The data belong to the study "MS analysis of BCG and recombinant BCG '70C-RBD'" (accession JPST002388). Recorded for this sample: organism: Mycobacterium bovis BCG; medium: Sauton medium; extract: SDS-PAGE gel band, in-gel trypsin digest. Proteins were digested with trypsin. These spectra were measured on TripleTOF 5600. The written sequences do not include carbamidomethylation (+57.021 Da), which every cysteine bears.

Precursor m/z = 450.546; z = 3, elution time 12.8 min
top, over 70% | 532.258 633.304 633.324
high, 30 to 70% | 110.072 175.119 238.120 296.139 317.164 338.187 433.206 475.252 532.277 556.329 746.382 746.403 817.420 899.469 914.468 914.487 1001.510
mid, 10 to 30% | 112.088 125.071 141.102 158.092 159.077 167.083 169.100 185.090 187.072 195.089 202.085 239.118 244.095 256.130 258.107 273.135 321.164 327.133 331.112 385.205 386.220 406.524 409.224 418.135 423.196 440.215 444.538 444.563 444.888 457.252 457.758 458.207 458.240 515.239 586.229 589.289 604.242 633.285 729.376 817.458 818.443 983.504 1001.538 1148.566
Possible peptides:
  GGSM(+15.99)SPAITGHYR (99%)
Calculated mass: 1348.6194 Da; Bond coverage: 10 of 12; Neutral mass: 1348.616 Da; Order taken from the database: G1-S3
Peak identities:
y5	633.304
y4	532.258
immonium H	110.072
internal TGH	296.139
y7	817.420
y9	1001.510
y6	746.403
y3++	238.120
y8	914.487
y1	175.119
y3	475.252
y2	338.187
y5++	317.164
y8++	457.758
internal SPA	256.130
y2-NH3	321.164
internal PA	169.100
p-H2O+++	444.538
y9-H2O	983.504
b5-H2O	418.135
internal SP-H2O	167.083
internal GH	195.089
y10	1148.566
b7	604.242
internal PA-CO	141.102
y4-NH3	515.239
b3	202.085
b4-H2O	331.112
y7++	409.224
b7-H2O	586.229
immonium R-NH3	112.088
y1-NH3	158.092
internal TG	159.077
y6-NH3	729.376
internal SP	185.090
y3-NH3	458.207
p-NH3+++	444.888